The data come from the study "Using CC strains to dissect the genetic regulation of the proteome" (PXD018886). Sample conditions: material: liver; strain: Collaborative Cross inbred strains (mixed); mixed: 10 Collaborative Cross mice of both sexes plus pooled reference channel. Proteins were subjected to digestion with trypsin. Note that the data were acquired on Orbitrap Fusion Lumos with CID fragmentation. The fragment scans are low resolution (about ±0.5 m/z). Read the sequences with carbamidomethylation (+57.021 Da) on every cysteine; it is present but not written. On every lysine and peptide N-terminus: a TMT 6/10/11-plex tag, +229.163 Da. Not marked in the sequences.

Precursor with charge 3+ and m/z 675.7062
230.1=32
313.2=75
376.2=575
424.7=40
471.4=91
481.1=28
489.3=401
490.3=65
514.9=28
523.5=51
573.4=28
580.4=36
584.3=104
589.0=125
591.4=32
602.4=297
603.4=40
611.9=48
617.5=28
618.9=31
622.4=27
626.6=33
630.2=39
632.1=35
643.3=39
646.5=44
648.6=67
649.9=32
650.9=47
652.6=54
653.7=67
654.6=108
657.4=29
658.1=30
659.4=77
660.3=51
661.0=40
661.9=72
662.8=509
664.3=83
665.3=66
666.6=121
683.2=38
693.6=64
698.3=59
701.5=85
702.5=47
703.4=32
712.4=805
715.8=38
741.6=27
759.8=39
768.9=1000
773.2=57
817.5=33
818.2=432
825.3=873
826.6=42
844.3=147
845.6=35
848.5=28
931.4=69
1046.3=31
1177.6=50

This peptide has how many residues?
It has 14 residues.

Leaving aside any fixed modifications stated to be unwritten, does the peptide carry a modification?
Yes, as follows: oxidation on M10.

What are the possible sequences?
DLDTVASDMM(ox)VLLK - very strong

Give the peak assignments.
m/z 376.2: y1
m/z 489.3: y2
m/z 602.4: y3
m/z 701.5: y4
m/z 848.5: y5
m/z 591.4: y8^2
m/z 844.3: b6
m/z 931.4: b7
m/z 1177.6: b9
m/z 589.0: b9^2
m/z 662.8: b10^2
m/z 712.4: b11^2
m/z 768.9: b12^2
m/z 825.3: b13^2
m/z 471.4: y2-H2O
m/z 584.3: y3-H2O
m/z 603.4: y3+i
m/z 702.5: y4+i